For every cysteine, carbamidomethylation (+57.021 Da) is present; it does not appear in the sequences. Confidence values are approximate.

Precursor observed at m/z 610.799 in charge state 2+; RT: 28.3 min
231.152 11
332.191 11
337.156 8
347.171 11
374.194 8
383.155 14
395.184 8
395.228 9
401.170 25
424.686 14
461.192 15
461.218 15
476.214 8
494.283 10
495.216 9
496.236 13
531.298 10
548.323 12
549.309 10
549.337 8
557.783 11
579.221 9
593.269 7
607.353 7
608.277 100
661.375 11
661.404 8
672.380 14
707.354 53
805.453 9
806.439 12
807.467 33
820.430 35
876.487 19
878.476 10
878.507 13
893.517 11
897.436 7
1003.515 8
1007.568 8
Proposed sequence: EAEALVFDNGR 0.90
PTMs: none | Chemical formula: C52H81N15O19 | Explained intensity: 43% | Cleavages seen: 4 of 10 | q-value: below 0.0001 | Stretches of unproven order: E1-A4, D8-R11
Ion assignments: 461.218 y4; 608.277 y5; 707.354 y6; 820.430 y7; 401.170 b4; 383.155 b4-H2O; 496.236 b5-H2O; 476.214 VFDN internal

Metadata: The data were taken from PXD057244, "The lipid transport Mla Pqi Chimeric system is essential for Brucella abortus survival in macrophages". Sample species: Brucella abortus. Sample details: material: cell lysate; extract: Strep-tag affinity pull-down of MpcA (MagStrep XT beads). Digest: trypsin. The instrument in this experiment was timsTOF Pro.